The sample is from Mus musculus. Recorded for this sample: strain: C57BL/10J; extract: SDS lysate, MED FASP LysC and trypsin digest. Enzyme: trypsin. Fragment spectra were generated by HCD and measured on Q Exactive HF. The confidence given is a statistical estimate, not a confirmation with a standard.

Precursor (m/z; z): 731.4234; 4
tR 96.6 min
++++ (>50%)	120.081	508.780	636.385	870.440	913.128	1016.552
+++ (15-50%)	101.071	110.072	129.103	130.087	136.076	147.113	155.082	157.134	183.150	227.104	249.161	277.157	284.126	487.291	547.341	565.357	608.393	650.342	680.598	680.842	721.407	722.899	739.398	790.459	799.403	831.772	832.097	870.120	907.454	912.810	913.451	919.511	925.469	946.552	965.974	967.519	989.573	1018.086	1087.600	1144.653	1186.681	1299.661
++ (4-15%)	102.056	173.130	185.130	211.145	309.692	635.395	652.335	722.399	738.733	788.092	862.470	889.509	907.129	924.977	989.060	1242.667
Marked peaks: 147.113 [y1 +K]; 487.291 [y5]; 721.407 [y7 +PH]; 919.511 [y9 +PT]; 1016.552 [y10 +P]; 508.780 [y10^2+]; 1242.667 [y12 +PE]; 1299.661 [y13 +G]; 650.342 [y13^2+]; 989.060 [y19^2+]; 565.357 [b5]; 636.385 [b6 +A]; 790.459 [b8 +PG]; 889.509 [b9 +V]; 946.552 [b10 +G]; 635.395 [b13^2+ +PLL]; 129.103 [y1-H2O]; 130.087 [y1-NH3]; 547.341 [b5-H2O]; 309.692 [b6-H2O^2+]; 608.393 [a6]; 284.126 [GPE internal]; 101.071 [imm. Q]; 102.056 [imm. E]; 110.072 [imm. H]
Best candidate: RLPPTAPGVGPLLLQLGPEPPTPHPGVSK
Est. probability: 90%
Mods: none | Monoisotopic mass: 2921.6491 Da | Share of listed intensity explained: 40% | Cleavages seen: 13 of 28 | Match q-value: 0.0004 | Measured neutral mass: 2921.664 Da | Termini: one end was not made by the enzyme | Order taken from the database: R1-T5, P7-G8, P11-L13, L14-L16, P18-E19, P21-T22, P23-H24, P25-S28